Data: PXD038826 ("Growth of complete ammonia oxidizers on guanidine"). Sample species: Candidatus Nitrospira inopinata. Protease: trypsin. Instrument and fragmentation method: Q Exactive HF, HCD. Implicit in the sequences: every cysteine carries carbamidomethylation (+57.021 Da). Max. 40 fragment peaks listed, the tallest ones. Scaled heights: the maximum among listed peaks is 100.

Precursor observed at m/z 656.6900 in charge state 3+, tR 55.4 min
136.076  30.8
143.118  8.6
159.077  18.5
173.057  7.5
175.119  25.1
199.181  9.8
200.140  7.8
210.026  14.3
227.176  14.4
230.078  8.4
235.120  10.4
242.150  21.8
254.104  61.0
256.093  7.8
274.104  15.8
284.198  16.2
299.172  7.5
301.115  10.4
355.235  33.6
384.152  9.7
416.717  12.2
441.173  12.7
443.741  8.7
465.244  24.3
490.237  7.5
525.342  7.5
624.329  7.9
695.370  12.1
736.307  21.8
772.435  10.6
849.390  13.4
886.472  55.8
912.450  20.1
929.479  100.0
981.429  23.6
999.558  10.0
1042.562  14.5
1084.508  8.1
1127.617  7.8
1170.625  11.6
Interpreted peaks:
ion	m/z
y7	929.479
int(LLQ)	355.235
y1	175.119
y7++	465.244
int(LQ)	242.150
y7-NH3	912.450
b2	159.077
int(GIL)	284.198
b3	274.104
y8	1042.562
int(IL)	227.176
b6-H2O	441.173
y6++	416.717
y5	695.370
y9	1170.625
int(PH)	235.120
int(GDGA)	301.115
int(IL-CO)	199.181
b5-H2O	384.152
int(GDG)	230.078
y4	624.329
b3-H2O	256.093
int(GAGI)	299.172
int(GD)	173.057
Top candidate: TGDGAGILLQIPHAFMK[+43.0058]R
Confidence in the match: 85%
Not ruled out: something else (15%)
Calculated monoisotopic mass: 1967.0411 Da | Precursor mass error: +3.6 ppm | Explained intensity: 59% | Cleavages seen: 9 of 17 | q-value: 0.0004 | Precursor neutral mass: 1967.048 Da | Order taken from the database: T1-G2, G4-L9, F15-K17